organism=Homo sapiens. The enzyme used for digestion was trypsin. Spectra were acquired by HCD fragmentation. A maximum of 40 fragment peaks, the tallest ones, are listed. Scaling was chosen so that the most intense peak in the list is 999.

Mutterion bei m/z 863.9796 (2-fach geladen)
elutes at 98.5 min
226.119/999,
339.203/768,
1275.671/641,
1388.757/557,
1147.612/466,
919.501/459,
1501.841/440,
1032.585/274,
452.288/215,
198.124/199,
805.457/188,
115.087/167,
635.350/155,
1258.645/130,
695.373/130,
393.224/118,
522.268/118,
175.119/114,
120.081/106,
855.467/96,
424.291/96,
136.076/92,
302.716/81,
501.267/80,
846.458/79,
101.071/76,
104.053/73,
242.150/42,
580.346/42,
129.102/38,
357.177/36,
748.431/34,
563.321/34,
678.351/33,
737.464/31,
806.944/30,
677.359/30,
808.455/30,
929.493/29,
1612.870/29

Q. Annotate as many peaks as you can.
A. y1 +R 175.119 | y3 +AF 393.224 | y4 +E 522.268 | y5 +I 635.350 | y6 +I 748.431 | y7 +G 805.457 | y8 +N 919.501 | y9 +I 1032.585 | y10 +N(deam) 1147.612 | y11 +Q 1275.671 | y12 +L 1388.757 | y13 +L 1501.841 | b2 +PQ 226.119 | b3 +L 339.203 | b4 +L 452.288 | b5 +Q 580.346 | b6 +N(deam) 695.373 | b7 +I 808.455 | y11-NH3 1258.645 | y14-NH3 1612.870 | y14-NH3++ 806.944 | b5-NH3 563.321 | b6-H2O 677.359 | b6-NH3 678.351 | a2 198.124 | a4 424.291 | precursor-NH3++ 855.467 | int QL 242.150 | int LQN(deam) 357.177 | Imm-Q 101.071 | Imm-F 120.081

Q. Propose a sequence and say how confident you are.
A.
#1 PQLLQN(deam)INGIIEAFR - 0.99